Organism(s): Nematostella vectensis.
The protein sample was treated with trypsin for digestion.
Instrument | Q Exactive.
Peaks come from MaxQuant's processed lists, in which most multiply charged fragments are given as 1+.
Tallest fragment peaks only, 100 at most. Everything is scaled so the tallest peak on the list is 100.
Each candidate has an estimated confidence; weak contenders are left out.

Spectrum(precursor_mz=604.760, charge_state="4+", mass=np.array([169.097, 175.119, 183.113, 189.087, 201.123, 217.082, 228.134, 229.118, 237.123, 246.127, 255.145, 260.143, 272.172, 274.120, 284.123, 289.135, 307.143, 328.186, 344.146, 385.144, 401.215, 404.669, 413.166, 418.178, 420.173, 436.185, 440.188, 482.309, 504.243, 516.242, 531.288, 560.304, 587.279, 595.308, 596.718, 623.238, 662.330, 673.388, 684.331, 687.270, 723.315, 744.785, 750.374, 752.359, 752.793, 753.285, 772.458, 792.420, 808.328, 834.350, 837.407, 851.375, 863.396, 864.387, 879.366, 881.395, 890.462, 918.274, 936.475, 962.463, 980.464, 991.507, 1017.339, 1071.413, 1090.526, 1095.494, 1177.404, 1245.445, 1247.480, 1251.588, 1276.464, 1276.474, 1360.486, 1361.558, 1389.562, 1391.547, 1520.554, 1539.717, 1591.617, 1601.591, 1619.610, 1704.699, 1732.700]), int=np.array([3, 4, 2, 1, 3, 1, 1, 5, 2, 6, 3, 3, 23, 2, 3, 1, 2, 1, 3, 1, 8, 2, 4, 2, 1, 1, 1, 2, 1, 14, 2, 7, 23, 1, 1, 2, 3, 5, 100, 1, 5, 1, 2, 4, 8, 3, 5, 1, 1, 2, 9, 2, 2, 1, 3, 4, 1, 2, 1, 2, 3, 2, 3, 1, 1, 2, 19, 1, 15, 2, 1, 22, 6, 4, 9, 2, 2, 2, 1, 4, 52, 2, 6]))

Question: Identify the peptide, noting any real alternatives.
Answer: MKC(+57.02)EC(+57.02)SHEDVLDDLPADEPR (confidence 99%)

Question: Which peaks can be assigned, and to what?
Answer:
- y6, 684.331
- b13, 1619.610
- y5, 587.279
- y2, 272.172
- b10, 1276.474
- b9, 1177.404
- y4, 516.242
- b11, 1389.562
- b12++, 752.793
- y3, 401.215
- b14, 1732.700
- int(LD), 229.118
- y1, 175.119
- int(PADE), 413.166
- b13-H2O, 1601.591
- a11, 1361.558
- int(EDV), 344.146
- y2-NH3, 255.145
- int(PA), 169.097
- int(LD-CO), 201.123
- int(PAD), 284.123
- b2, 260.143
- a14, 1704.699
- int(KC(+57.02)E), 418.178
- b3, 420.173
- int(DVL), 328.186
- a13, 1591.617
- int(KC(+57.02)), 289.135